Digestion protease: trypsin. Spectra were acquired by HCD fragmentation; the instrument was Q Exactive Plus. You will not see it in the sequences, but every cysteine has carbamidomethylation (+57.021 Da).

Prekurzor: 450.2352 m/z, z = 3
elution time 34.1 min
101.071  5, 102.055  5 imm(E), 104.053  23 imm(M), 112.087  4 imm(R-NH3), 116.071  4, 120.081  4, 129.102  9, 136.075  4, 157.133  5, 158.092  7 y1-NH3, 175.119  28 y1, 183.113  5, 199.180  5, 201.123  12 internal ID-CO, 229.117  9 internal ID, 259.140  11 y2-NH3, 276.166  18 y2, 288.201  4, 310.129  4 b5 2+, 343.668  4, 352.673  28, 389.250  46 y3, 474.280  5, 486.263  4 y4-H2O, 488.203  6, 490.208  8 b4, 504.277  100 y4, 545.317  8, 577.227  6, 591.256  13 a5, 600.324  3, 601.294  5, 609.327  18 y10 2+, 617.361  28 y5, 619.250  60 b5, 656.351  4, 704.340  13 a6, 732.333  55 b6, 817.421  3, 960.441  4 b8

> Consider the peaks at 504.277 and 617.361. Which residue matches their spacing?
Between the peaks lies a gap of 113.084, matching leucine or isoleucine (L/I), for which the residue mass is 113.084.

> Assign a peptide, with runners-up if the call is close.
MSRDELIDLTR - very high

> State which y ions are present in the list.
y1, y2, y3, y4, y5 and y10.

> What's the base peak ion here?
At m/z 504.277: y4, corresponding to the last 4 residues (DLTR), charge 1+.